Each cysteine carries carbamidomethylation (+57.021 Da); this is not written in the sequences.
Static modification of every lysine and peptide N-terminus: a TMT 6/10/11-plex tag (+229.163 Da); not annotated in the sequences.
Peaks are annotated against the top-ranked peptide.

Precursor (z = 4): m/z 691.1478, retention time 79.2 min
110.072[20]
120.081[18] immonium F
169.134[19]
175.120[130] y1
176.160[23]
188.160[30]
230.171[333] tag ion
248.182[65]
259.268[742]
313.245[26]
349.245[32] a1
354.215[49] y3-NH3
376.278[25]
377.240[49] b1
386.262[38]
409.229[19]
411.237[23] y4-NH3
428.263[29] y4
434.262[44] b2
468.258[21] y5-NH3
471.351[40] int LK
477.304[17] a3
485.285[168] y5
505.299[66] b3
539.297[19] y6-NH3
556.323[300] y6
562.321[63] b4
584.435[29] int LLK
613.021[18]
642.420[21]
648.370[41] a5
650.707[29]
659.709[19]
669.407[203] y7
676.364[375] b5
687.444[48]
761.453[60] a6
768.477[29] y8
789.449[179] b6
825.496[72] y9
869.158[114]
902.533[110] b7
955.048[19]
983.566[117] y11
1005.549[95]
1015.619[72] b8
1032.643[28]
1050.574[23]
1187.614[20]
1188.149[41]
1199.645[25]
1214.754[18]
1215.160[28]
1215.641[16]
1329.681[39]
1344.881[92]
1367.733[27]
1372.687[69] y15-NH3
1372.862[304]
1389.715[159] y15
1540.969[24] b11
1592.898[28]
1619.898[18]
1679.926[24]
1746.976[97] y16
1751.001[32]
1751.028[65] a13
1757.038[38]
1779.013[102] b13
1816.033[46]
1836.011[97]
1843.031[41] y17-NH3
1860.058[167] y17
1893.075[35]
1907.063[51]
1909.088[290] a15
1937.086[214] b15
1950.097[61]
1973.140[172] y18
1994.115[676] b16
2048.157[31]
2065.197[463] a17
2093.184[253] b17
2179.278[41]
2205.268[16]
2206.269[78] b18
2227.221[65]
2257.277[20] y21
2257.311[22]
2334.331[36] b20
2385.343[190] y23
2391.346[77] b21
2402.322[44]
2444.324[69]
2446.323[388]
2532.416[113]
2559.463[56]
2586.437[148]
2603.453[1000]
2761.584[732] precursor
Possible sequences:
1. FGAGNILLKPASEGTGVIAGGPVR plus a sodium ion in place of a proton (+21.982 Da), site not determined (prob. 0.90)
Source protein: Small ribosomal subunit protein uS5 (rpsE, P21467) | Species: Bacillus subtilis

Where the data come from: The sample was taken from Bacillus subtilis PY79. Sample details: strain: PY79; material: mature spores; extract: high pH reversed-phase peptide fraction; fraction: 8. The protease here was trypsin. The instrument in this experiment was Orbitrap Fusion.